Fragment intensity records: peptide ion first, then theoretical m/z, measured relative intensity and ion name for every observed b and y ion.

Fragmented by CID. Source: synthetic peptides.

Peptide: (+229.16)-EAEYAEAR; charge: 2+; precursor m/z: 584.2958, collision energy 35
	175.119	8 = y(1)
	246.156	59 = y(2)
	359.213	7 = b(1)
	375.199	3 = y(3)
	430.250	8 = b(2)
	446.236	3 = y(4)
	559.292	25 = b(3)
	609.299	14 = y(5)
	722.356	15 = b(4)
	738.342	4 = y(6)
	793.393	19 = b(5)
	809.379	12 = y(7)
	922.436	100 = b(6)
	993.473	20 = b(7)

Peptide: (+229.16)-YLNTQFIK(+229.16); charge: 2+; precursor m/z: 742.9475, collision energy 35
	376.276	100 = y(1)
	393.234	77 = b(1)
	489.360	66 = y(2)
	490.292	16 = y(6)++
	506.318	52 = b(2)
	546.834	3 = y(7)++
	620.361	55 = b(3)
	636.428	57 = y(3)
	721.408	37 = b(4)
	764.487	23 = y(4)
	849.467	49 = b(5)
	865.534	34 = y(5)
	979.577	63 = y(6)
	996.535	58 = b(6)
	1092.661	52 = y(7)
	1109.619	54 = b(7)

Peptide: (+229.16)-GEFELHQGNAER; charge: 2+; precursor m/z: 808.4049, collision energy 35
	287.192	6 = b(1)
	304.162	2 = y(2)
	375.199	3 = y(3)
	416.234	31 = b(2)
	471.748	4 = b(6)++
	489.242	4 = y(4)
	535.777	17 = b(7)++
	546.263	21 = y(5)
	563.303	15 = b(3)
	564.288	7 = b(8)++
	600.791	1 = y(10)++
	621.309	18 = b(9)++
	656.828	15 = b(10)++
	665.313	2 = y(11)++
	674.322	25 = y(6)
	692.345	100 = b(4)
	721.349	35 = b(11)++
	811.381	2 = y(7)
	924.465	55 = y(8)
	942.488	36 = b(6)
	1053.507	16 = y(9)
	1070.547	19 = b(7)
	1127.568	4 = b(8)
	1200.576	29 = y(10)
	1241.611	4 = b(9)
	1312.648	5 = b(10)
	1329.618	5 = y(11)
	1441.691	28 = b(11)

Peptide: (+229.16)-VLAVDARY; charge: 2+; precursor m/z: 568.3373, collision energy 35
	329.239	5 = b(1)
	409.219	98 = y(3)
	442.323	3 = b(2)
	477.800	6 = b(7)++
	513.360	4 = b(3)
	524.246	1 = y(4)
	612.428	3 = b(4)
	694.352	2 = y(6)
	727.455	100 = b(5)
	798.492	1 = b(6)
	807.436	5 = y(7)

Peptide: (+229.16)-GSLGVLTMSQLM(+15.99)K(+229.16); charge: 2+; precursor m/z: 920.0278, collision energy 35
	376.276	33 = y(1)
	544.329	67 = b(4)
	643.398	100 = b(5)
	756.482	100 = b(6)
	851.486	67 = y(5)
	857.529	67 = b(7)
	1083.574	33 = y(7)
	1196.658	67 = y(8)
	1316.745	33 = b(11)

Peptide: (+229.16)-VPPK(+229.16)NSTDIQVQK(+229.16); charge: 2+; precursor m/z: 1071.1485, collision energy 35
	329.239	2 = b(1)
	376.276	2 = y(1)
	504.334	2 = y(2)
	603.403	1 = y(3)
	731.461	1 = y(4)
	809.980	2 = y(10)++
	844.545	8 = y(5)
	858.506	2 = y(11)++
	883.514	1 = b(12)++
	907.033	100 = y(12)++
	1261.695	1 = y(9)
	1297.752	7 = b(8)
	1410.836	1 = b(9)
	1538.894	1 = b(10)
	1637.963	1 = b(11)
	1813.058	11 = y(12)

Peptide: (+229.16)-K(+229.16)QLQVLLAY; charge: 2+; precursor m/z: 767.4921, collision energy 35
	479.286	18 = y(4)
	528.352	36 = b(5)++
	584.895	86 = b(6)++
	587.428	1 = b(1)
	641.437	100 = b(7)++
	676.955	77 = b(8)++
	828.571	1 = b(3)
	956.629	3 = b(4)
	1055.698	3 = b(5)
	1168.782	2 = b(6)

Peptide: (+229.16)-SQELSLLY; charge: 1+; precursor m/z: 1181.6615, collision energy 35
	445.261	4 = b(2)
	574.303	15 = b(3)
	687.387	19 = b(4)
	774.419	34 = b(5)
	865.467	2 = y(7)
	887.504	61 = b(6)
	1000.588	100 = b(7)

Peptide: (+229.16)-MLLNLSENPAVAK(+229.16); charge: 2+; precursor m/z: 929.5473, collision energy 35
	361.211	34 = b(1)
	376.276	32 = y(1)
	447.313	63 = y(2)
	474.295	49 = b(2)
	546.381	21 = y(3)
	587.379	49 = b(3)
	617.418	7 = y(4)
	636.361	1 = y(10)++
	701.422	78 = b(4)
	714.471	100 = y(5)
	814.506	67 = b(5)
	828.514	46 = y(6)
	901.538	27 = b(6)
	957.557	21 = y(7)
	1030.580	39 = b(7)
	1044.589	78 = y(8)
	1144.623	80 = b(8)
	1157.673	29 = y(9)
	1241.676	4 = b(9)
	1271.716	48 = y(10)
	1312.713	17 = b(10)
	1384.800	27 = y(11)
	1411.782	28 = b(11)
	1482.819	16 = b(12)
	1497.884	15 = y(12)

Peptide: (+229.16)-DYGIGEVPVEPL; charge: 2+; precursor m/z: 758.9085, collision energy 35
	229.155	8 = y(2)
	345.197	14 = b(1)
	358.197	3 = y(3)
	554.318	63 = y(5)
	565.282	1 = b(3)
	653.387	7 = y(6)
	678.366	4 = b(4)
	839.451	4 = y(8)
	864.430	8 = b(6)
	963.498	100 = b(7)
	1159.620	9 = b(9)
	1172.620	2 = y(11)
	1288.662	38 = b(10)